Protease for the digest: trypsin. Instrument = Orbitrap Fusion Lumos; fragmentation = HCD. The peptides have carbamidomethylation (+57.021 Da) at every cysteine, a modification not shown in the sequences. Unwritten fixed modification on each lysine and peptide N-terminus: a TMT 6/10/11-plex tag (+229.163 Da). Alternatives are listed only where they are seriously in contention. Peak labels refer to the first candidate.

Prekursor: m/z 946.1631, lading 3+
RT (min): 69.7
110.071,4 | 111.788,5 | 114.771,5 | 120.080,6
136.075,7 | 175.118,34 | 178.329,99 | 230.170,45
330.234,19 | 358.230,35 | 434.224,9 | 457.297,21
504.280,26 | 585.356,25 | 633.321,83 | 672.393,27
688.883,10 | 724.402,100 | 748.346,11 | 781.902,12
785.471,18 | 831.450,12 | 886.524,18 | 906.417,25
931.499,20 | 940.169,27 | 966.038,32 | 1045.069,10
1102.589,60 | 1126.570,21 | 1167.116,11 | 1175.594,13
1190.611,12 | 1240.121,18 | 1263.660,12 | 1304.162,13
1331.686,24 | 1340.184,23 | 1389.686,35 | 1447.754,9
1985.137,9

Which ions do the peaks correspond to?
175.118 = y1, 504.280 = y4, 633.321 = y5, 748.346 = y6, 906.417 = y8, 1263.660 = y9, 688.883 = y10(2+), 724.402 = y11(2+), 831.450 = y13(2+), 1126.570 = y18(2+), 1190.611 = y19(2+), 1240.121 = y20(2+), 358.230 = b1, 457.297 = b2, 585.356 = b3, 672.393 = b4, 785.471 = b5, 886.524 = b6, 1175.594 = b8, 1389.686 = b10, 966.038 = b13(2+), 1045.069 = b15(2+), 1102.589 = b16(2+), 1167.116 = b17(2+), 1331.686 = b20(2+), 330.234 = a1, 940.169 = prec-H2O(3+), 230.170 = intact tag

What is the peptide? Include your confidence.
{"QVQSLTCEVDALKGTN[Deamidated]ESLER": 0.99}

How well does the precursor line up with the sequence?
Error -0.5 ppm vs. calculated m/z 946.1636.

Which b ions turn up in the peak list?
b1, b2, b3, b4, b5, b6, b8, b10, b13, b15, b16, b17 and b20.

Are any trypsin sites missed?
Missed cleavages: 1; C-terminal to K13.